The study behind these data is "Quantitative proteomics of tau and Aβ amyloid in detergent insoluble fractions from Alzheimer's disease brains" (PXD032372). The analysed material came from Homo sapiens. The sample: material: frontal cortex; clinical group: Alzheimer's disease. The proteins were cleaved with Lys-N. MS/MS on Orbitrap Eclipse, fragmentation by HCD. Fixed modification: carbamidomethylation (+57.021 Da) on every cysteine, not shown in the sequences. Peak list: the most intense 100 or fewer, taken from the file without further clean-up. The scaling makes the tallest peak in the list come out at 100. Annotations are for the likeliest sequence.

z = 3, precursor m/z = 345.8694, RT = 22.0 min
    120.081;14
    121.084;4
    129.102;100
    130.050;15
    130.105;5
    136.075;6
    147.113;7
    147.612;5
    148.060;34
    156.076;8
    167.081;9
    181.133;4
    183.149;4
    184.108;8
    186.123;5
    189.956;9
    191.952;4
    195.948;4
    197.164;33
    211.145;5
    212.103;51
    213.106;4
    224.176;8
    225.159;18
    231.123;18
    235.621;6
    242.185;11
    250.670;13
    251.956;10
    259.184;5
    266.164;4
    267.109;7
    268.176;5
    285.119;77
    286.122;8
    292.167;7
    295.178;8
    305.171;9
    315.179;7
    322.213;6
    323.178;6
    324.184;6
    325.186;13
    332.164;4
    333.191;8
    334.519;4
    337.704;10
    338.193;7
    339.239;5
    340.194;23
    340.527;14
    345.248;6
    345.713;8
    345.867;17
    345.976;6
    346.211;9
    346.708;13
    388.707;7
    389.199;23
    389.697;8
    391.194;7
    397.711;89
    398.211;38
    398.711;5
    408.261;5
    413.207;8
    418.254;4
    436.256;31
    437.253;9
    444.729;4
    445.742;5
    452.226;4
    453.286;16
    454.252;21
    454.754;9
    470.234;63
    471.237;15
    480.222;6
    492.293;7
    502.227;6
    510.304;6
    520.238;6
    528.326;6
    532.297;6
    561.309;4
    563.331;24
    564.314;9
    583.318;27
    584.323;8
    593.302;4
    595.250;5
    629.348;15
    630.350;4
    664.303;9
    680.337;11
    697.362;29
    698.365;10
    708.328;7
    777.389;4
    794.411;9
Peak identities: 148.060 y1, 285.119 y2, 470.234 y4, 235.621 y4++, 583.318 y5, 292.167 y5++, 697.362 y6, 794.411 y7, 397.711 y7++, 454.252 y8++, 242.185 b2, 339.239 b3, 130.050 y1-H2O, 267.109 y2-H2O, 452.226 y4-H2O, 680.337 y6-NH3, 777.389 y7-NH3, 388.707 y7-H2O++, 389.199 y7-NH3++, 445.742 y8-NH3++, 224.176 b2-H2O, 225.159 b2-NH3, 322.213 b3-NH3, 436.256 b4-NH3, 340.194 parent-NH3+++, 345.867 parent+++, 183.149 int. LP-CO, 184.108 int. PN-CO, 186.123 int. GK, 211.145 int. LP, 212.103 int. PN, 325.186 int. LPN, 510.304 int. PNLGK, 213.106 int. PN isotope, 286.122 y2 isotope, 340.527 parent-NH3+++ isotope, 389.697 y7-NH3++ isotope, 398.211 y7++ isotope, 398.711 y7++ 2nd isotope, 454.754 y8++ isotope, 471.237 y4 isotope, 584.323 y5 isotope, 698.365 y6 isotope
Suggested sequence: KLPNLGKHE
Confidence in the match: 0.99
Chemical formula: C46H78N14O13; Theoretical neutral mass: 1034.5873 Da; Error: -0.9 ppm; Intensity explained: 58%; Backbone bonds with an ion: 7 of 8; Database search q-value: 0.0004; Protein: Creatine kinase B-type (CKB, P12277); Protein's organism: Homo sapiens; Residues whose order the peaks leave open: G6-K7